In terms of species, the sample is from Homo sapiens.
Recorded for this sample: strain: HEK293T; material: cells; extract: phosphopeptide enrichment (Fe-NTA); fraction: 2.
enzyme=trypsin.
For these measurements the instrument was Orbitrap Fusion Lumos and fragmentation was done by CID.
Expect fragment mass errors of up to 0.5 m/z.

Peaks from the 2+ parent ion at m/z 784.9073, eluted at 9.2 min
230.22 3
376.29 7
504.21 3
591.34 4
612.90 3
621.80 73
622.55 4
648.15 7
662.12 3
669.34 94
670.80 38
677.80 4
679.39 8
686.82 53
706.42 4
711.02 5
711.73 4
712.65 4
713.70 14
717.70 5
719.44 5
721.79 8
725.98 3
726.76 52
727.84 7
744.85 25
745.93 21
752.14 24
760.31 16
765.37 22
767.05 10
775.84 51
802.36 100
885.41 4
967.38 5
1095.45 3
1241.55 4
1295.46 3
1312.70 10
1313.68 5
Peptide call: (+42.01)-ADK(+229.16)T(+79.97)PGGSQK(+229.16) (confident)
PTMs: acetylation on the N-terminus, a TMT 6/10/11-plex tag on K3, phosphorylation on T4 and a TMT 6/10/11-plex tag on K10
Molecular formula: C58[13C]8H112N15[15N]2O24P
Error: -0.8 ppm
Bond coverage: 6 of 9
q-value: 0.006
Protein match: U2 snRNP-associated SURP motif-containing protein (U2SURP, O15042)
Protein positions: 2-11
Protein's organism: Homo sapiens
Neutral mass: 1567.800 Da
Stretches of unproven order: A1-D2, K3-T4, P5-G6
Ions assigned: y1 (376.29), y2 (504.21), y3 (591.34), y8-H3PO4 2+ (621.80), y4 (648.15), b4-H3PO4 (669.34), y8 2+ (670.80), y9-H3PO4 2+ (679.39), b4 (767.05), precursor-H2O 2+ (775.84), y6 (802.36), y7-H3PO4 (885.41), b8-H3PO4 (967.38), b9-H3PO4 (1095.45)